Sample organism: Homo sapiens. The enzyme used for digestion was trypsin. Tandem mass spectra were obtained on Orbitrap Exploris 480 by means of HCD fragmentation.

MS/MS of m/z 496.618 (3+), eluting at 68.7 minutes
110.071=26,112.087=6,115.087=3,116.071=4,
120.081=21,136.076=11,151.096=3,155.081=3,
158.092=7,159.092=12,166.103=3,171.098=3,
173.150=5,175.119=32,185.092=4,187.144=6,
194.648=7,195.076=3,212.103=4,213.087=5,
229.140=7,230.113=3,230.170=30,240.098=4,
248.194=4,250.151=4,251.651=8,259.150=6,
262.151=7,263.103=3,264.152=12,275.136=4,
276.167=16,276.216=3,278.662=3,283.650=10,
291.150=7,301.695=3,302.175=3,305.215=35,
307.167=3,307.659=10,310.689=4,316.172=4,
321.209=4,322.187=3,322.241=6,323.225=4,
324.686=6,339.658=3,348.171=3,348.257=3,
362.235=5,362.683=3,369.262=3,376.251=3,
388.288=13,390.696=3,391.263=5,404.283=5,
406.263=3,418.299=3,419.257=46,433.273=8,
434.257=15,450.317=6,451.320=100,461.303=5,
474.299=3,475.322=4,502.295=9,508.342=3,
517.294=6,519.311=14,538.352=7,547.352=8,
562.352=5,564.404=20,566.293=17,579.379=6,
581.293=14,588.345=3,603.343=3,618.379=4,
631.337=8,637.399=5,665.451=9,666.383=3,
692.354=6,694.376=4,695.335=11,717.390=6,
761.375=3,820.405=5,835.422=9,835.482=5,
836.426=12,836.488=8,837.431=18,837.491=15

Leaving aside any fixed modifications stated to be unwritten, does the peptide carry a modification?
Yes, it carries a TMTpro tag on the N-terminus, oxidation on M2 and a TMTpro tag on K7.

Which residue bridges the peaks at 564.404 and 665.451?
A residue mass of 101.048, that of threonine (T), matches the observed gap of 101.047.

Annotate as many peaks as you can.
451.320: y1 +K(tmtpro), 564.404: y2 +I, 665.451: y3 +T, 419.257: b1 +(tmtpro)-N, 566.293: b2 +M(ox), 695.335: b3 +E, 502.295: b2-64, 631.337: b3-64, 391.263: a1, 305.215: intact tag

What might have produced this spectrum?
(tmtpro)-NM(ox)EQTIK(tmtpro)
Conf.: near certain

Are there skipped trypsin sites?
There are none.

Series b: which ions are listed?
b1, b2 and b3.

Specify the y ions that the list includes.
y1, y2 and y3.